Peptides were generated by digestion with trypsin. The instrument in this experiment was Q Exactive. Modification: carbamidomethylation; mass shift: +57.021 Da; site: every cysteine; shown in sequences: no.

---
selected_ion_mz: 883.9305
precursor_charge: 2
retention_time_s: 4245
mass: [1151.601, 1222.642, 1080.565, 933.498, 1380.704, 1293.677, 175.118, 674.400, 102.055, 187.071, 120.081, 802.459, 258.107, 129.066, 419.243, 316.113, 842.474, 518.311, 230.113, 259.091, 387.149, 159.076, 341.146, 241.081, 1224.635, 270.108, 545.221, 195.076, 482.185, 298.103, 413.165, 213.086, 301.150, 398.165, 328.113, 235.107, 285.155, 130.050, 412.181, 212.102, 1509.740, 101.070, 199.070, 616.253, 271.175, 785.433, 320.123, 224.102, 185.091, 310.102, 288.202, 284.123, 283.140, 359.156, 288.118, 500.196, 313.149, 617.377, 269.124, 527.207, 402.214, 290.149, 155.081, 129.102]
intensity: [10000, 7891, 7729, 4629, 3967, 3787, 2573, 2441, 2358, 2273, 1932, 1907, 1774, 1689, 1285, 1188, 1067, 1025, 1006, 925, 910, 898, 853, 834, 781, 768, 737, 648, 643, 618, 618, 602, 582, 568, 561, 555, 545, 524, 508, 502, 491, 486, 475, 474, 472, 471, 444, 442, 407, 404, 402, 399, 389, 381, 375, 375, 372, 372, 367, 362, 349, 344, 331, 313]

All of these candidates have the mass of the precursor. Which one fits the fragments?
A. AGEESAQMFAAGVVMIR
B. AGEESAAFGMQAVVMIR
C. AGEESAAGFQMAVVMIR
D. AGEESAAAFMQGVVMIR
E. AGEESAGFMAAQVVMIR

Option D, AGEESAAAFMQGVVMIR. Per candidate, the matched b and y ions number 14 for A, 15 for B, 15 for C, 19 for D and 13 for E.

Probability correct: 99%
Identified fragments:
a2: 101.07
imm(E): 102.06
imm(F): 120.08
b2: 129.07
internal-SA: 159.08
y1: 175.12
internal-GE: 187.07
a3: 230.11
internal-EE-H2O: 241.08
b3: 258.11
internal-EE: 259.09
internal-ESA-H2O: 270.11
y2-NH3: 271.18
internal-QGV: 285.16
internal-ESA: 288.12
y2: 288.20
internal-AAF: 290.15
internal-GEE-H2O: 298.10
internal-SAAA: 301.15
internal-GEE: 316.11
a4: 359.16
b4: 387.15
y3-NH3: 402.21
y3: 419.24
y4: 518.31
b6-H2O: 527.21
b6: 545.22
b7: 616.25
y5: 617.38
y6: 674.40
y7-NH3: 785.43
y7: 802.46
y8: 933.50
y9: 1080.57
y10: 1151.60
y11: 1222.64
y12: 1293.68
y13: 1380.70
y14: 1509.74